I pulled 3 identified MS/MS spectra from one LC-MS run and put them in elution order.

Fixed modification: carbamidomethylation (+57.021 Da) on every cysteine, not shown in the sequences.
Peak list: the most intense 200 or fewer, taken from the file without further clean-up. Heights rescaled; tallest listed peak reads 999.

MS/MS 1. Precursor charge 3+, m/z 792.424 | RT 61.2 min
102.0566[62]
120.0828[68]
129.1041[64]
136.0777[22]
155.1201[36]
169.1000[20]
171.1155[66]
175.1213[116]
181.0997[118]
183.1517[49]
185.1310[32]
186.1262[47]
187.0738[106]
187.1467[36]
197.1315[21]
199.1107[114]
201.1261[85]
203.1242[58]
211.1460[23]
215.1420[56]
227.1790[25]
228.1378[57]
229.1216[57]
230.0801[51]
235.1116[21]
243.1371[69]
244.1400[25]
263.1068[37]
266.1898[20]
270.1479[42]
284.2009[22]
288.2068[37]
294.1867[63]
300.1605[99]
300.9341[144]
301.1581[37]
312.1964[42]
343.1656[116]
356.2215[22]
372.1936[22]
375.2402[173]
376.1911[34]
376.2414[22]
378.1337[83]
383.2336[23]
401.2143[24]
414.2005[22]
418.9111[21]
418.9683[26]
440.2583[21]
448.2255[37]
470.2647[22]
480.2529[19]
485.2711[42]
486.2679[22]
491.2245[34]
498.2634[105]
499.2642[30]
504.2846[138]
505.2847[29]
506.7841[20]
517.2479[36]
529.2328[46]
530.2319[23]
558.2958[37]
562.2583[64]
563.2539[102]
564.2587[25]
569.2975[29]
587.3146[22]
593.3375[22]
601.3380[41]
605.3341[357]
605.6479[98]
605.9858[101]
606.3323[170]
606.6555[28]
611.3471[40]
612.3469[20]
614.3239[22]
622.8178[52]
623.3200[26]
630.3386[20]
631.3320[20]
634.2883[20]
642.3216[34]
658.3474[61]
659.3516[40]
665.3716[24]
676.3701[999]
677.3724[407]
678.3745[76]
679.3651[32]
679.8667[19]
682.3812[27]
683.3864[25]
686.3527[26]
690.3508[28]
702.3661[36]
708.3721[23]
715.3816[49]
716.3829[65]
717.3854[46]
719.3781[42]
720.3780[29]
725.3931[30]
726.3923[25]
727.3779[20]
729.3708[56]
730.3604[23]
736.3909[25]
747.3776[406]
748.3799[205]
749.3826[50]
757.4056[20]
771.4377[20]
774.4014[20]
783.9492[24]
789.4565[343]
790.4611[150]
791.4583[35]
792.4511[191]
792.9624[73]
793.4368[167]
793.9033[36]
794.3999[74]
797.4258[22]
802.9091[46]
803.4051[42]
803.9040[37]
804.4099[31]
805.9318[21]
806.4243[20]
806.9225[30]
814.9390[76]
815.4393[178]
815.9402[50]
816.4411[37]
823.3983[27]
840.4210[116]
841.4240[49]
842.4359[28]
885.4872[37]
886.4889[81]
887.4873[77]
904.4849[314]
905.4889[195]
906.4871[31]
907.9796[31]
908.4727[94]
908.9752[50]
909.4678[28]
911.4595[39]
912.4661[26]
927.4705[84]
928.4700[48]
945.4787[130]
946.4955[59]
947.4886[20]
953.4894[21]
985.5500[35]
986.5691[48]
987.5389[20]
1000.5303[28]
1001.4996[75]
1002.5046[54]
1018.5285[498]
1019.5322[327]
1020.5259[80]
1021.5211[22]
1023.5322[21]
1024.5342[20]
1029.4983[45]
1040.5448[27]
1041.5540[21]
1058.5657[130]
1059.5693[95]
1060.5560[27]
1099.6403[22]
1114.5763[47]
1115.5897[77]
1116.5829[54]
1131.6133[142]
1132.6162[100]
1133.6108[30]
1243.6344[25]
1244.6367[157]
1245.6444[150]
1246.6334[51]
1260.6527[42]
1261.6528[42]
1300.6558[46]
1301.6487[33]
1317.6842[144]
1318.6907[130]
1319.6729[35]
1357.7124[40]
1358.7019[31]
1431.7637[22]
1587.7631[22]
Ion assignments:
175.12 → y1 +R
288.21 → y2 +L
375.24 → y3 +S
504.28 → y4 +E
605.33 → y5 +T
676.37 → y6 +A
789.46 → y7 +I
904.48 → y8 +D
1018.53 → y9 +N
1131.61 → y10 +L
1260.65 → y11 +E
1317.68 → y12 +G
814.94 → y15^2 +PTI
186.13 → b2 +GK
301.16 → b3 +D
448.23 → b4 +F
563.25 → b5 +D
747.38 → b7 +LA
945.48 → b9 +PT
1058.57 → b10 +I
1115.59 → b11 +G
558.30 → b11^2
1244.64 → b12 +E
622.82 → b12^2
1357.71 → b13 +L
679.37 → b13^2
736.39 → b14^2 +N
1001.50 → y9-NH3
1243.63 → y11-NH3
1300.66 → y12-NH3
757.41 → y14-H2O^2
805.93 → y15-H2O^2
169.10 → b2-NH3
729.37 → b7-H2O
927.47 → b9-H2O
727.38 → b14-H2O^2
719.38 → a7
171.12 → int. IG
181.10 → int. PT-H2O
185.13 → int. LA
187.07 → int. GE
187.15 → int. TI-CO
197.13 → int. TI-H2O
199.11 → int. PT
201.13 → int. SL
215.14 → int. TI
228.14 → int. LN
229.12 → int. DL
230.08 → int. ND
235.11 → int. DF-CO
243.14 → int. EL
263.11 → int. DF
270.15 → int. APT
294.19 → int. PTI-H2O
300.16 → int. DLA
312.20 → int. PTI
343.17 → int. LND
376.19 → int. FDL
378.13 → int. DFD
383.23 → int. LAPT
414.20 → int. GELN
498.26 → int. PTIGE
611.35 → int. PTIGEL
102.06 → Imm-E
120.08 → Imm-F
244.14 → int. EL+i
376.24 → y3+i
499.26 → int. PTIGE+i
505.28 → y4+i
564.26 → b5+i
606.33 → y5+i
612.35 → int. PTIGEL+i
623.32 → b12^2+i
677.37 → y6+i
678.37 → y6+2i
679.87 → b13^2+i
720.38 → a7+i
748.38 → b7+i
749.38 → b7+2i
790.46 → y7+i
791.46 → y7+2i
905.49 → y8+i
906.49 → y8+2i
928.47 → b9-H2O+i
1002.50 → y9-NH3+i
1019.53 → y9+i
1059.57 → b10+i
1132.62 → y10+i
1133.61 → y10+2i
1245.64 → b12+i
1261.65 → y11+i
1301.65 → y12-NH3+i
1318.69 → y12+i
Ranked matches:
1. GKDFDLAPTIGELNDIATESLR (0.90)
PTMs: none
Intensity explained: 68%
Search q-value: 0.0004

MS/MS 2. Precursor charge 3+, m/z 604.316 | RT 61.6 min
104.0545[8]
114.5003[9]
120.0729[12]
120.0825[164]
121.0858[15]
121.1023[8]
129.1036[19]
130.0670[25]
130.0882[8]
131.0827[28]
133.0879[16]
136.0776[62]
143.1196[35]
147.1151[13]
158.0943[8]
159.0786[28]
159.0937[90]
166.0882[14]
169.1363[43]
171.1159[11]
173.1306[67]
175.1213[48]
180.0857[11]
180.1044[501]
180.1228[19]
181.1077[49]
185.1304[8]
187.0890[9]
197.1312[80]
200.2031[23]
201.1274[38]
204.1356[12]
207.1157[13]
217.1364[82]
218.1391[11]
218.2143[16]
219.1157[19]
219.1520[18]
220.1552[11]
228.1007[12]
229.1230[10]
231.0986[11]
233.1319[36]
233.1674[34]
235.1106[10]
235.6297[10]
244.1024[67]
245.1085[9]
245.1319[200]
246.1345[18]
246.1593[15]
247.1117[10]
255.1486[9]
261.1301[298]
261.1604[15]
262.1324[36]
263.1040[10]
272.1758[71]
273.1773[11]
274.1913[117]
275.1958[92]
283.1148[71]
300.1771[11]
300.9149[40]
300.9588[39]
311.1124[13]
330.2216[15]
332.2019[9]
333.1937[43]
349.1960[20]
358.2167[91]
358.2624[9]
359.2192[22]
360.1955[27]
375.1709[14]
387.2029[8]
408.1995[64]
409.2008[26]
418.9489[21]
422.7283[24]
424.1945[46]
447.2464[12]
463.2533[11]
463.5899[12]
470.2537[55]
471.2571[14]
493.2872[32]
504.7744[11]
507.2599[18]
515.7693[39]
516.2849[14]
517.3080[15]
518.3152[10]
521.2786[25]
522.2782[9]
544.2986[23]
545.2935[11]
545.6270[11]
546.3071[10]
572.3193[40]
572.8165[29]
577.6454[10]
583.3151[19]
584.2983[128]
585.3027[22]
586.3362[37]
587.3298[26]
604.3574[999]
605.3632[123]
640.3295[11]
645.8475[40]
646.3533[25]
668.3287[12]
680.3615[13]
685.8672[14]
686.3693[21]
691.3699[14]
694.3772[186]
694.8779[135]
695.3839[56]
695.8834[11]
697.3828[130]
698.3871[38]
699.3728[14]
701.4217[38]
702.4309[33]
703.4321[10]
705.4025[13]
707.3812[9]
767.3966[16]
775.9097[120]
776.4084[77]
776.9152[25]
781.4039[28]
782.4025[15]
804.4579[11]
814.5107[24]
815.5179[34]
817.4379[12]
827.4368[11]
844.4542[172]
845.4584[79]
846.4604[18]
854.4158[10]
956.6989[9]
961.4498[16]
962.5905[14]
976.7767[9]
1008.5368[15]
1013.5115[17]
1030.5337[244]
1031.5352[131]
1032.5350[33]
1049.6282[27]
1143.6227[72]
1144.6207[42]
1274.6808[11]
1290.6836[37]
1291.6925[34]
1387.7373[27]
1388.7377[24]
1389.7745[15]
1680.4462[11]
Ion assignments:
175.12 → y1 +R
246.16 → y2 +A
333.19 → y3 +S
470.25 → y4 +H
235.63 → y4^2
584.30 → y5 +N
697.38 → y6 +L
349.20 → y6^2
844.45 → y7 +F
422.73 → y7^2
1030.53 → y8 +W
515.77 → y8^2
1143.62 → y9 +I
572.32 → y9^2
1290.68 → y10 +F
645.85 → y10^2
1387.74 → y11 +P
694.38 → y11^2
463.25 → y11^3
775.91 → y12^2 +Y
261.13 → b2 +IM[Oxidation]
424.19 → b3 +Y
781.40 → b6 +PFI
158.09 → y1-NH3
680.36 → y6-NH3
1013.51 → y8-NH3
507.26 → y8-NH3^2
685.87 → y11-NH3^2
767.40 → y12-NH3^2
197.13 → b2-CH4SO
360.20 → b3-CH4SO
233.13 → a2
131.08 → int. SA-CO
159.08 → int. SA
217.14 → int. PF-CO
245.13 → int. PF
283.11 → int. M[Oxidation]Y-CO
300.18 → int. IW
311.11 → int. M[Oxidation]Y
358.22 → int. PFI
408.20 → int. YPF
447.25 → int. FIW
521.28 → int. YPFI
544.30 → int. PFIW
691.37 → int. PFIWF
804.46 → int. PFIWFL
104.05 → Imm-M
120.08 → Imm-F
136.08 → Imm-Y
159.09 → Imm-W
121.09 → Imm-F+i
218.14 → int. PF-CO+i
246.13 → int. PF+i
262.13 → b2+i
359.22 → int. PFI+i
409.20 → int. YPF+i
463.59 → y11^3+i
471.26 → y4+i
522.28 → int. YPFI+i
572.82 → y9^2+i
585.30 → y5+i
646.35 → y10^2+i
686.37 → y11-NH3^2+i
694.88 → y11^2+i
695.38 → y11^2+2i
695.88 → y11^2+3i
698.39 → y6+i
776.41 → y12^2+i
776.92 → y12^2+2i
782.40 → b6+i
845.46 → y7+i
846.46 → y7+2i
1031.54 → y8+i
1032.54 → y8+2i
1144.62 → y9+i
1291.69 → y10+i
1388.74 → y11+i
Ranked matches:
1. IM[Oxidation]YPFIWFLNHSAR (0.99)
PTMs: oxidation on M2
Intensity explained: 55%
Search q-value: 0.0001
Species: Brochothrix thermosphacta

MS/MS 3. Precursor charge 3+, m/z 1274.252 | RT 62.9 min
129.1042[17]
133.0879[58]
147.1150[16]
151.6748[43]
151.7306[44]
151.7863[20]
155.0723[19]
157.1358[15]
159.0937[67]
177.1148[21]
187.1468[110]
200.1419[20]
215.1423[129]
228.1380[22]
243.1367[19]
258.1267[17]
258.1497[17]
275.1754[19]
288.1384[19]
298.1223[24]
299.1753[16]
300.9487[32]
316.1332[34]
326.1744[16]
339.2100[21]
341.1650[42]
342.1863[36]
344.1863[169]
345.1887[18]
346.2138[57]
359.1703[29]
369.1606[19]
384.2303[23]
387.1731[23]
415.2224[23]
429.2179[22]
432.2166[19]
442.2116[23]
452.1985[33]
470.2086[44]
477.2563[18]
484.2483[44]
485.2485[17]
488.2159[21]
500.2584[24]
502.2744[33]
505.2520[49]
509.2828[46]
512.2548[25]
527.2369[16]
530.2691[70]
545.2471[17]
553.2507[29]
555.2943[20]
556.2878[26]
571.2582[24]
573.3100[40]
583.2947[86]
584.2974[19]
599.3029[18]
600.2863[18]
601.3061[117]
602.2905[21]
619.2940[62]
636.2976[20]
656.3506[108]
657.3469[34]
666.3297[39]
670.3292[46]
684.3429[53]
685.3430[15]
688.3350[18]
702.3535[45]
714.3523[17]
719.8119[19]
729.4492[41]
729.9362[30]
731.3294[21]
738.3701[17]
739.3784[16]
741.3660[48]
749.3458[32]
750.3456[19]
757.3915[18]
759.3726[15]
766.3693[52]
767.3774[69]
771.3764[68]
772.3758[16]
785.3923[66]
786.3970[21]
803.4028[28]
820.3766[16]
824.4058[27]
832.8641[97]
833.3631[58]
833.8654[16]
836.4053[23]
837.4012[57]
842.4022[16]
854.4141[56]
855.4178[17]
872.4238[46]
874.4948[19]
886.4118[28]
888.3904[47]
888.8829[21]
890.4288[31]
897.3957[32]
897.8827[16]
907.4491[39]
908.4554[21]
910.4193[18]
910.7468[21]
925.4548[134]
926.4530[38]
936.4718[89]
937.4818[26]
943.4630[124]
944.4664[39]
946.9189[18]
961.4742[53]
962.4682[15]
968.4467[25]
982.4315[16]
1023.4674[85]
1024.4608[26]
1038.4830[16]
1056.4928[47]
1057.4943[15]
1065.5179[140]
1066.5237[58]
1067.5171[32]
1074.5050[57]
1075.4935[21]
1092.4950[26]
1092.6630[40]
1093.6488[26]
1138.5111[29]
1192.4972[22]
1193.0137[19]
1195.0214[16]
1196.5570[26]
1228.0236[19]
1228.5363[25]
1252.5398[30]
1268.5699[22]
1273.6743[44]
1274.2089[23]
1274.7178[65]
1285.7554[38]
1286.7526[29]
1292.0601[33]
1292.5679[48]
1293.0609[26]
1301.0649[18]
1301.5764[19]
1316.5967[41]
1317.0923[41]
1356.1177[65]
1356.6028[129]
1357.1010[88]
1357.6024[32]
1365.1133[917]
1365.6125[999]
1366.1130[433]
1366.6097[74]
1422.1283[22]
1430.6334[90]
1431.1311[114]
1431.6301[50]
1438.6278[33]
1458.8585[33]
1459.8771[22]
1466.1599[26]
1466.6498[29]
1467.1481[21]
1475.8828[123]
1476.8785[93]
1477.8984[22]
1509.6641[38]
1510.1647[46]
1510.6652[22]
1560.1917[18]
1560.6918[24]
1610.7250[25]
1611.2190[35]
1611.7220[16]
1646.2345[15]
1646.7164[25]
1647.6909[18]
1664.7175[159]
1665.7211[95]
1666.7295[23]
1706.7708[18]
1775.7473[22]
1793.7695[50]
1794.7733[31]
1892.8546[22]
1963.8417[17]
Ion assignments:
147.12 → y1 +K
275.18 → y2 +Q
346.21 → y3 +A
509.28 → y4 +Y
656.35 → y5 +F
771.38 → y6 +D
886.41 → y7 +D
1023.47 → y8 +H
1252.54 → y10 +ND
1438.63 → y11 +W
719.81 → y11^2
1664.72 → y13 +PE
832.86 → y13^2
1793.77 → y14 +E
897.40 → y14^2
1892.85 → y15 +V
946.92 → y15^2
982.43 → y16^2 +A
1316.60 → y21^2
1365.11 → y22^2 +P
1430.63 → y23^2 +M
1466.16 → y24^2 +A
1509.66 → y25^2 +S
1560.19 → y26^2 +T
1610.73 → y27^2 +T
1646.23 → y28^2 +A
215.14 → b2 +TL
344.19 → b3 +E
530.27 → b4 +W
601.31 → b5 +A
702.35 → b6 +T
803.40 → b7 +T
890.43 → b8 +S
961.47 → b9 +A
129.10 → y1-H2O
258.15 → y2-NH3
1647.69 → y13-NH3
1775.75 → y14-H2O
888.39 → y14-H2O^2
1356.12 → y22-H2O^2
1356.60 → y22-NH3^2
1422.13 → y23-NH3^2
326.17 → b3-H2O
512.25 → b4-H2O
583.29 → b5-H2O
684.34 → b6-H2O
785.39 → b7-H2O
872.42 → b8-H2O
943.46 → b9-H2O
1074.51 → b10-H2O
187.15 → a2
502.27 → a4
573.31 → a5
1268.57 → precursor-NH3^3
243.14 → int. LE
258.13 → int. WA
288.14 → int. EW-CO
298.12 → int. EW-H2O
316.13 → int. EW
342.19 → int. PPF
369.16 → int. EWA-H2O
387.17 → int. EWA
429.22 → int. LEW
500.26 → int. LEWA
505.25 → int. PPFY
619.29 → int. PPFYN
766.37 → int. PPFYNF
159.09 → Imm-W
345.19 → b3+i
584.30 → b5-H2O+i
685.34 → b6-H2O+i
772.38 → y6+i
786.40 → b7-H2O+i
833.36 → y13^2+i
833.87 → y13^2+2i
944.47 → b9-H2O+i
1317.09 → y21^2+i
1357.10 → y22-NH3^2+i
1357.60 → y22-NH3^2+2i
1365.61 → y22^2+i
1366.11 → y22^2+2i
1366.61 → y22^2+3i
1431.13 → y23^2+i
1431.63 → y23^2+2i
1466.65 → y24^2+i
1467.15 → y24^2+2i
1510.16 → y25^2+i
1510.67 → y25^2+2i
1560.69 → y26^2+i
1611.22 → y27^2+i
1611.72 → y27^2+2i
1665.72 → y13+i
1666.73 → y13+2i
1794.77 → y14+i
Ranked matches:
1. TLEWATTSAMPPFYNFAVEPEWNDHDDFYAQK (0.99)
PTMs: none
Intensity explained: 66%
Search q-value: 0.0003
Species: Brochothrix thermosphacta

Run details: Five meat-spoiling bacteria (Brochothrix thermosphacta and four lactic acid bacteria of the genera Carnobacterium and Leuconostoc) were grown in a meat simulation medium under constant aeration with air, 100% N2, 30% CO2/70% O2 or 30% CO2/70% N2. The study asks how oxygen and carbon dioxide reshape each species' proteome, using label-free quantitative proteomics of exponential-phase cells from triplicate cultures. Experimental condition: material: bacterial cells; medium: meat simulation medium; time: exponential growth phase. Digestion: trypsin. The measurements used Q Exactive HF-X as the mass spectrometer and HCD for fragmentation.